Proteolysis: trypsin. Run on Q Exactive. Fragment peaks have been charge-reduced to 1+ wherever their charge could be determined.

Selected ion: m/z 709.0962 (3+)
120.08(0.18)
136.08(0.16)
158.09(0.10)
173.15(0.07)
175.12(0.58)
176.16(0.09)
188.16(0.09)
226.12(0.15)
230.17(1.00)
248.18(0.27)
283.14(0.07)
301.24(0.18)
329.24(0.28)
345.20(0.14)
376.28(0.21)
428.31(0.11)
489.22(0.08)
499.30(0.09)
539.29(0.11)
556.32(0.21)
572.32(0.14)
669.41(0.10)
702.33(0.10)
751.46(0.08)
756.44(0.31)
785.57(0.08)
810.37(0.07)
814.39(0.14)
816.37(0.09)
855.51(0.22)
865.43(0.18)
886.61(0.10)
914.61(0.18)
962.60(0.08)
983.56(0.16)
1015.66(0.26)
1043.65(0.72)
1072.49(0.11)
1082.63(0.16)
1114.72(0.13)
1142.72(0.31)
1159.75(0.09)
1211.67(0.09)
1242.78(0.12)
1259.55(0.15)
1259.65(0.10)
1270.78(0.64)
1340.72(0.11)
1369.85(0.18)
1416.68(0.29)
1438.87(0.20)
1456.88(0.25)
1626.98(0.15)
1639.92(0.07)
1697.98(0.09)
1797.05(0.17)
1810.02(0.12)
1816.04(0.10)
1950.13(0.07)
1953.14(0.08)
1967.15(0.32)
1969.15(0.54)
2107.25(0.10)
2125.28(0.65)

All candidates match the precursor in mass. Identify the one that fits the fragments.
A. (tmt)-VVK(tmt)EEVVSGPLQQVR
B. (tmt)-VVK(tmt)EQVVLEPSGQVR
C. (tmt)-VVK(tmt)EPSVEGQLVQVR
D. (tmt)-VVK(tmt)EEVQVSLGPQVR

Candidate D: (tmt)-VVK(tmt)EEVQVSLGPQVR. The counts of b and y ions that match are 13 for A, 9 for B, 10 for C and 22 for D.

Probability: 99%
Interpreted peaks:
- y1-NH3, 158.09
- y1, 175.12
- internal PQ, 226.12
- tag ion, 230.17
- internal GPQ, 283.14
- a1, 301.24
- b1, 329.24
- b2, 428.31
- y4, 499.30
- y5-NH3, 539.29
- y5, 556.32
- y6, 669.41
- y7, 756.44
- b3, 785.57
- y8, 855.51
- a4, 886.61
- b4, 914.61
- y9, 983.56
- a5, 1015.66
- b5, 1043.65
- y10, 1082.63
- a6, 1114.72
- b6, 1142.72
- y11, 1211.67
- a7, 1242.78
- b7, 1270.78
- y12, 1340.72
- b8, 1369.85
- b9-H2O, 1438.87
- b9, 1456.88
- b11, 1626.98
- y13, 1697.98
- y14, 1797.05
- precursor, 2125.28